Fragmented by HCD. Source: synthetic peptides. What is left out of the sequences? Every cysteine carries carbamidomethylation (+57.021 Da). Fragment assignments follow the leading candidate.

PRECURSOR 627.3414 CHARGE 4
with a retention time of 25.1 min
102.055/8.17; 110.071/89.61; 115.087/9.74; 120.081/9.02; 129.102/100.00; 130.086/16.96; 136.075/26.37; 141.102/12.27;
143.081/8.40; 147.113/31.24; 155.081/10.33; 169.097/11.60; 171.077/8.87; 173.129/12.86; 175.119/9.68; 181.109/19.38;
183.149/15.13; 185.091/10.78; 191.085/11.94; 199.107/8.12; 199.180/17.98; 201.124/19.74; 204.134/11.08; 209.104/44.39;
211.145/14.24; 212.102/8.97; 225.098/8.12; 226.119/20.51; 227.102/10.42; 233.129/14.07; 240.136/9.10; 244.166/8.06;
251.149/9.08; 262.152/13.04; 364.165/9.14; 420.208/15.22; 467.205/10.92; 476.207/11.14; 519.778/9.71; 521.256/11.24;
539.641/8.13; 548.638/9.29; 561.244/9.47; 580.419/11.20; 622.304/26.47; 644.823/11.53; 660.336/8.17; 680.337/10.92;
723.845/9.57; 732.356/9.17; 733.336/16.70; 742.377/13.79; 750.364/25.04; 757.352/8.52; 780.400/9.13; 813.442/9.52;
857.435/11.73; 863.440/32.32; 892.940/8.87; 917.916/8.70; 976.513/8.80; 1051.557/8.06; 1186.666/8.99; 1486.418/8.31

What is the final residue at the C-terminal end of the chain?
Lysine, K.

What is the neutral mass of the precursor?
M = (m/z − 1.00728) × 4 = 2505.336 Da.

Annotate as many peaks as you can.
102.06 imm. E; 110.07 imm. H; 129.10 y1-H2O; 130.09 y1-NH3; 147.11 y1; 181.11 a2; 183.15 int(PL-CO); 209.10 b2; 211.15 int(PL); 225.10 int(SH); 251.15 int(HL); 364.17 b7++; 420.21 y4; 467.21 b9-H2O++; 476.21 b9++; 521.26 y5; 548.64 b15+++; 622.30 y6; 732.36 y7-H2O; 733.34 y7-NH3; 750.36 y7; 813.44 b15-H2O++; 863.44 y8; 1186.67 y11

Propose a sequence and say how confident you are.
HATQGTMSHLKKPLILQTTSGEK (confident, 99%)

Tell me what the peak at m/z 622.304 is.
The peak at m/z 622.304 is the ion y6, which here means the last 6 residues (TTSGEK), charge 1+.

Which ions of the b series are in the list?
b2, b7, b9 and b15.

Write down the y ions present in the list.
y1, y4, y5, y6, y7, y8 and y11.

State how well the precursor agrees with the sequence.
Theory gives m/z 627.3416; the error is then -0.3 ppm.